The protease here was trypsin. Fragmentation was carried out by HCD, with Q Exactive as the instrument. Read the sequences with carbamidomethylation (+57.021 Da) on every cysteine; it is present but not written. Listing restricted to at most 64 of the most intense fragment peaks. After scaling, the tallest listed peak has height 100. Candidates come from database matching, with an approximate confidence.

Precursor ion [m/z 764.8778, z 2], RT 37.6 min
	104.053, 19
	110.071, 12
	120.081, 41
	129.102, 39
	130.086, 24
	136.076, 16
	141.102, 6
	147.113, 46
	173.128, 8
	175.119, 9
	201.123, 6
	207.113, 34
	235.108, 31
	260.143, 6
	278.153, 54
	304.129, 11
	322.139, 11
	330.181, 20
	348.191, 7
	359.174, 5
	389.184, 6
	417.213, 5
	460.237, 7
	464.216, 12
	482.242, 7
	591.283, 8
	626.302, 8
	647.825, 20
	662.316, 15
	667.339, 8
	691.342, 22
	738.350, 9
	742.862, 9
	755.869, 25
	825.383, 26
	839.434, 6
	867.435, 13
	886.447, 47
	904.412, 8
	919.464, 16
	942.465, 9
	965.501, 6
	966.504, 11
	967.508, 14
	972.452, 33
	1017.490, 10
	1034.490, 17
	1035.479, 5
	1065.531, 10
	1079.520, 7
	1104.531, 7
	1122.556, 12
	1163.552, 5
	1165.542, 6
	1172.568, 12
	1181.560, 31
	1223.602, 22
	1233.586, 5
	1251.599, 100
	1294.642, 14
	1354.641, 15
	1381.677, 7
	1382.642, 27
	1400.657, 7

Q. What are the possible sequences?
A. {"FSLFDRTPTGEMK": "99%"}

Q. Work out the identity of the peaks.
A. M immonium (104.053); F immonium (120.081); y1-H2O (129.102); y1-NH3 (130.086); y1 (147.113); int(SL-CO) (173.128); int(SL) (201.123); a2 (207.113); b2 (235.108); y2-H2O (260.143); y2 (278.153); b3-H2O (330.181); b3 (348.191); y3-H2O (389.184); y8²⁺ (460.237); y4 (464.216); y10²⁺ (591.283); b11²⁺ (626.302); y11²⁺ (647.825); y6 (662.316); y12²⁺ (691.342); precursor-H2O²⁺ (755.869); a7 (839.434); b7 (867.435); y8 (919.464); y9 (1034.490); b9 (1065.531); b10 (1122.556); y10-H2O (1163.552); y10 (1181.560); a11 (1223.602); b11-H2O (1233.586); b11 (1251.599); y11 (1294.642); a12 (1354.641); y12 (1381.677); b12 (1382.642)

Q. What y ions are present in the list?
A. y1, y2, y4, y6, y8, y9, y10, y11 and y12.

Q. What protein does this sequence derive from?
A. Myosin light chain 4 (MYL4, P12829), residues 60 to 72.

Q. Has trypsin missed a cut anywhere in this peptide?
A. 1 left uncut: after R6.

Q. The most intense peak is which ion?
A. At m/z 1251.599: b11, corresponding to the first 11 residues (FSLFDRTPTGE), charge 1+.